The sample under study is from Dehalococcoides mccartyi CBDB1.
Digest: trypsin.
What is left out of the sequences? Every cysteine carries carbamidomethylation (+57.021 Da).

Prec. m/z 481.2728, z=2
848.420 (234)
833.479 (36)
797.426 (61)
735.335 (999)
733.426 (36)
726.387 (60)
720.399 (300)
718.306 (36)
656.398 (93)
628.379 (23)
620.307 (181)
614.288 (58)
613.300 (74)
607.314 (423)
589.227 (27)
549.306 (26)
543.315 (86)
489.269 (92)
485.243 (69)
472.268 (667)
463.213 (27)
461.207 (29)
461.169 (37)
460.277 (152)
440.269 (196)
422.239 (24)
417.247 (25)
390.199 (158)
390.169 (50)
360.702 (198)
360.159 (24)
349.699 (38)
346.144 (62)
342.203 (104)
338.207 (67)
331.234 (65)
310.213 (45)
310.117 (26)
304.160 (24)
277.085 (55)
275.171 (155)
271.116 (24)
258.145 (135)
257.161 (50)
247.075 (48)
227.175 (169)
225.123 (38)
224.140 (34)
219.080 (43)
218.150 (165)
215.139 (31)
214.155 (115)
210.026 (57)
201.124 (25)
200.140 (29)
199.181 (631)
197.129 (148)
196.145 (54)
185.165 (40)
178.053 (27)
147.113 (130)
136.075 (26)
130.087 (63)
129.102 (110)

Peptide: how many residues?
8 amino acid residues.

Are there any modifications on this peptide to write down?
Yes. To be listed: oxidation on M4.

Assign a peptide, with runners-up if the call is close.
{"QLIM[+15.9949]EIAK": "99%"}

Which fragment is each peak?
  472.268 precursor-H2O++
  607.314 y_5
  720.399 y_6
  360.702 y_6++
  218.150 y_2
  460.277 y_4
  147.113 y_1
  214.155 a_2
  129.102 y_1-H2O
  656.398 y_6-CH4SO
  543.315 y_5-CH4SO
  613.300 b_5-H2O
  485.243 b_4-NH3
  338.207 b_3-NH3
  331.234 y_3
  130.087 y_1-NH3
  797.426 b_7-H2O
  726.387 b_6-H2O
  614.288 b_5-NH3
  390.169 int IM[+15.9949]E
  225.123 b_2-NH3
  833.479 y_7
  224.140 b_2-H2O
  200.140 y_2-H2O
  461.207 int M[+15.9949]EIA
  201.124 y_2-NH3
  417.247 y_7++
  304.160 y_5++
Probable second peptide in the scan: LLDMVDQK (2+), giving b_2 227.175, y_2 275.171, b_3 342.203, y_3 390.199, y_4 489.269, y_5 620.307, y_6 735.335, y_7 848.420